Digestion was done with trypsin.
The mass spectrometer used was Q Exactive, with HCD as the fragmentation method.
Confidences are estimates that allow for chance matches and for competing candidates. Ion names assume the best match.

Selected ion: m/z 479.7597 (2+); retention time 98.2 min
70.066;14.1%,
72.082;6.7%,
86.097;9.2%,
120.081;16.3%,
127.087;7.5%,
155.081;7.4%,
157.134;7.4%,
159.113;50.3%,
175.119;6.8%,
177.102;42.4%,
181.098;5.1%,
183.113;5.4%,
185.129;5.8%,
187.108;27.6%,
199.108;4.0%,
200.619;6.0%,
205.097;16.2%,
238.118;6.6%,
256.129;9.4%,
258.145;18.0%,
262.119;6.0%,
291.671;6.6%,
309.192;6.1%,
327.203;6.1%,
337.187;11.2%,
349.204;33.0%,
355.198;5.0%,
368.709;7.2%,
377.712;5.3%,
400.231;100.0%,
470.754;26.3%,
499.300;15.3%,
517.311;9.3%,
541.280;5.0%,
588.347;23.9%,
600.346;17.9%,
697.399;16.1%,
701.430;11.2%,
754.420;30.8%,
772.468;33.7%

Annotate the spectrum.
[(175.119, "y1"), (400.231, "y4"), (499.300, "y5"), (600.346, "y6"), (697.399, "y7"), (349.204, "y7++"), (754.420, "y8"), (377.712, "y8++"), (205.097, "b2"), (262.119, "b3"), (291.671, "y6-H2O++"), (368.709, "y8-H2O++"), (541.280, "b6-H2O"), (177.102, "a2"), (470.754, "prec-H2O++"), (127.087, "internal-GP-CO"), (155.081, "internal-GP"), (181.098, "internal-PT-H2O"), (199.108, "internal-PT"), (238.118, "internal-GPT-H2O"), (256.129, "internal-GPT"), (355.198, "internal-GPTV"), (70.066, "imm. P"), (72.082, "imm. V"), (120.081, "imm. F")]

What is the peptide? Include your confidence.
GFGPTVPGAR
Conf.: 0.99

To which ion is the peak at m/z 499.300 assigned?
Ion y5 is the peak at m/z 499.300: the last 5 residues (VPGAR), charge 1+.